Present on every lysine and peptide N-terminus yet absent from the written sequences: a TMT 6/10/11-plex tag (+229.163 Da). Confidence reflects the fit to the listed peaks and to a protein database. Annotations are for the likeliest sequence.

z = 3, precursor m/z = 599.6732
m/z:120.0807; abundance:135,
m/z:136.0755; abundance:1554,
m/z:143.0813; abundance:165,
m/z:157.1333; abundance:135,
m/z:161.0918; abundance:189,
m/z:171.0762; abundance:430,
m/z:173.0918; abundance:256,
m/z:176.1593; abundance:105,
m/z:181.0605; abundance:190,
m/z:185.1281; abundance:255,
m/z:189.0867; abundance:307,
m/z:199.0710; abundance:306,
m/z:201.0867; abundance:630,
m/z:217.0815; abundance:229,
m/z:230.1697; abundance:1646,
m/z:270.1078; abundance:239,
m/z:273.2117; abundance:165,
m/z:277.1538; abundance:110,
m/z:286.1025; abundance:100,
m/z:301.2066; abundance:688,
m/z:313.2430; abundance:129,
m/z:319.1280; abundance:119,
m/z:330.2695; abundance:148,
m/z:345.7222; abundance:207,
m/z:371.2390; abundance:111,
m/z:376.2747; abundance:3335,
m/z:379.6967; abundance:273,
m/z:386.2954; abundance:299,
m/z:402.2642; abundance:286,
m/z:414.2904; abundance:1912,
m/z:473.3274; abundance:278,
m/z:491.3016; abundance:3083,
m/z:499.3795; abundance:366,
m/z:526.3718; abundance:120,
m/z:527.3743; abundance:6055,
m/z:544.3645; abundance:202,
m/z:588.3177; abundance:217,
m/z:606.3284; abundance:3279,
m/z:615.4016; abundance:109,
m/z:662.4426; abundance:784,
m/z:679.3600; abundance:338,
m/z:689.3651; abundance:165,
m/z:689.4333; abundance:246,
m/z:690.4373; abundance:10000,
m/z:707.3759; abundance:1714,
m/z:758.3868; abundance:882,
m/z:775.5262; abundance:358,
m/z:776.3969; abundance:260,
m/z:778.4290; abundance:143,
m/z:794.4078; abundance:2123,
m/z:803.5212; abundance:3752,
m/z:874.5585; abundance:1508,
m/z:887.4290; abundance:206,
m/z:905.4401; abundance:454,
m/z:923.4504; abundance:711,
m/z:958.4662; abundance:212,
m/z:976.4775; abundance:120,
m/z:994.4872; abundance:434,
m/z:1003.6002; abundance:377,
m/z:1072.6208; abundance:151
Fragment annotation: 376.2747 is y1, 491.3016 is y2, 606.3284 is y3, 707.3759 is y4, 794.4078 is y5, 923.4504 is y6, 994.4872 is y7, 301.2066 is b1, 414.2904 is b2, 527.3743 is b3, 690.4373 is b4, 803.5212 is b5, 874.5585 is b6, 1003.6002 is b7, 588.3177 is y3-H2O, 689.3651 is y4-H2O, 776.3969 is y5-H2O, 905.4401 is y6-H2O, 976.4775 is y7-H2O, 1072.6208 is b8-H2O, 273.2117 is a1, 386.2954 is a2, 499.3795 is a3, 662.4426 is a4, 775.5262 is a5, 157.1333 is LA-CO internal, 161.0918 is ST-CO internal, 171.0762 is ST-H2O internal, 173.0918 is AE-CO internal, 185.1281 is LA internal, 189.0867 is ST internal, 199.0710 is ES-H2O internal, 201.0867 is AE internal, 217.0815 is ES internal, 277.1538 is LY internal, 136.0755 is imm Y, 230.1697 is tag ion
Likeliest peptide: ALLYLAESTDDK, probability 0.99
Elemental formula: C75[13C]8H135N15[15N]2O26; Precursor mass error: +0.2 ppm; Intensity explained: 91%; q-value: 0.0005

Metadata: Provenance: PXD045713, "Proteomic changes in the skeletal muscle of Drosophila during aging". The sample was sourced from Drosophila melanogaster. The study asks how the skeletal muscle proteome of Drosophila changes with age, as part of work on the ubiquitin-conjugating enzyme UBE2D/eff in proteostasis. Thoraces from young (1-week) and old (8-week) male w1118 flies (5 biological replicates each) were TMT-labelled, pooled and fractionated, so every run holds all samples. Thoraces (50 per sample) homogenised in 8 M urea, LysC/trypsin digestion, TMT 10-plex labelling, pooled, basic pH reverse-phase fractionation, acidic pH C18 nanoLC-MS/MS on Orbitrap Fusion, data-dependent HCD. Digestion enzyme: trypsin. The fragmentation method was HCD, and the measurements were made on Orbitrap Fusion.